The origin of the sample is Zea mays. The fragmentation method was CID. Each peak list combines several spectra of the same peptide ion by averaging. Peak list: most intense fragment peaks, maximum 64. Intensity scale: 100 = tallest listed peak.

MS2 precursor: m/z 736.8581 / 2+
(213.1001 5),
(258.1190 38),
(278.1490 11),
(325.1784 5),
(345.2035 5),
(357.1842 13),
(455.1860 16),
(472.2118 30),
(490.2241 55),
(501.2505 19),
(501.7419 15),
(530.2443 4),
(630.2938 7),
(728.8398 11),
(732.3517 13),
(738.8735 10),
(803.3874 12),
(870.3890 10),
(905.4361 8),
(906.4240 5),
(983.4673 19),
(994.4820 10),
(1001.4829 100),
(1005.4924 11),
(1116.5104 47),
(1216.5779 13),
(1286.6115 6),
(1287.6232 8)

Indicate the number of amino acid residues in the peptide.
Peptide length = 13 residues.

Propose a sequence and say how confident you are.
WAVDPTAEIPDMK (confidence 0.99)

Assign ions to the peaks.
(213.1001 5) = unassigned,
(258.1190 38) = b2,
(278.1490 11) = y2,
(325.1784 5) = unassigned,
(345.2035 5) = unassigned,
(357.1842 13) = b3,
(455.1860 16) = unassigned,
(472.2118 30) = b4,
(490.2241 55) = y4,
(501.2505 19) = y9++,
(501.7419 15) = unassigned,
(530.2443 4) = unassigned,
(630.2938 7) = unassigned,
(728.8398 11) = unassigned,
(732.3517 13) = y6,
(738.8735 10) = unassigned,
(803.3874 12) = y7,
(870.3890 10) = b8,
(905.4361 8) = unassigned,
(906.4240 5) = unassigned,
(983.4673 19) = b9,
(994.4820 10) = unassigned,
(1001.4829 100) = y9,
(1005.4924 11) = unassigned,
(1116.5104 47) = y10,
(1216.5779 13) = unassigned,
(1286.6115 6) = y12,
(1287.6232 8) = y12 iso1